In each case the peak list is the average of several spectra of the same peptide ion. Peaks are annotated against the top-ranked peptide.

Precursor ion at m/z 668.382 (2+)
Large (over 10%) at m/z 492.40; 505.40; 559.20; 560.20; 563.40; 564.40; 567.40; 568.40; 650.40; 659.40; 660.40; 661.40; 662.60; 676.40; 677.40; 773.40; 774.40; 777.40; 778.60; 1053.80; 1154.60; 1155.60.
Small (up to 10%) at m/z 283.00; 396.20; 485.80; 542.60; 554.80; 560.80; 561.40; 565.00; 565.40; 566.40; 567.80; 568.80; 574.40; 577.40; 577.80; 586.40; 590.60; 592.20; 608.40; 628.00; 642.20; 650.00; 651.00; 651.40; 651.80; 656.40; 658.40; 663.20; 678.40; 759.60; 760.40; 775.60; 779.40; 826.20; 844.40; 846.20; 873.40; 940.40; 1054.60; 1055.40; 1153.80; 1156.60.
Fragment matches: 283.00 [y2 +TY]; 396.20 [y3 +L]; 559.20 [y4 +Y]; 660.40 [y5 +T]; 773.40 [y6 +L]; 844.40 [y7 +A]; 492.40 [b5]; 563.40 [b6 +A]; 676.40 [b7 +L]; 777.40 [b8 +T]; 940.40 [b9 +Y]; 1053.80 [b10 +L]; 1154.60 [b11 +T]; 658.40 [b7-H2O]; 759.60 [b8-H2O]; 659.40 [precursor-H2O^2+]; 560.20 [y4 isotope]; 564.40 [b6 isotope]; 661.40 [y5 isotope]; 677.40 [b7 isotope]; 774.40 [y6 isotope]; 778.60 [b8 isotope]; 1155.60 [b11 isotope]
Putative peptide: IAPPLALTYLTY
Conf.: high, 99%
Monoisotopic mass: 1334.7486 Da

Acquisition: The sample was prepared from Danio rerio. Fragmentation technique: CID. Fragment tolerance: 0.5 m/z.